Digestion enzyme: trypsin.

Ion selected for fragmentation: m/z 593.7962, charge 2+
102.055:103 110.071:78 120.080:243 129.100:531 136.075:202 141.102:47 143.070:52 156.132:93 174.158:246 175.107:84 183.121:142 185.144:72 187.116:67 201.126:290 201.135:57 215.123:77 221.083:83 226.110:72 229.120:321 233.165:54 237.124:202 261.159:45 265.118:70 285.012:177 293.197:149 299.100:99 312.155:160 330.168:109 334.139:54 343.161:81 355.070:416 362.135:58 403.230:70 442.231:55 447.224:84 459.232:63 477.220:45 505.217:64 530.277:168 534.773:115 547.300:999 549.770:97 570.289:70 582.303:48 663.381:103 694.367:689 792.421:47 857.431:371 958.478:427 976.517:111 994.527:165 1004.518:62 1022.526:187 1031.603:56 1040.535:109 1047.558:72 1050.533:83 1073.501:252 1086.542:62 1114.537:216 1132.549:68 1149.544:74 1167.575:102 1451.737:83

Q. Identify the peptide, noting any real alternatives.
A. LDTYFPQFR (prob. 99%)

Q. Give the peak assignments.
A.
- 547.300: y4
- 694.367: y5
- 857.431: y6
- 958.478: y7
- 1073.501: y8
- 229.120: b2
- 330.168: b3
- 530.277: y4-NH3
- 312.155: b3-H2O
- 201.126: a2
- 237.124: int. TY-CO
- 265.118: int. TY
- 120.080: Imm-F
- 136.075: Imm-Y

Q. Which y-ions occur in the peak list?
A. y4, y5, y6, y7 and y8.

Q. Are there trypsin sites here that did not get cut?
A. Zero.

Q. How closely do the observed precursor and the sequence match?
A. Theoretical m/z = 593.7982, thus error = -3.4 ppm.

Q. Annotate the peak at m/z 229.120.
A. Peak at m/z 229.120, assigned b2: the first 2 residues (LD), charge 1+.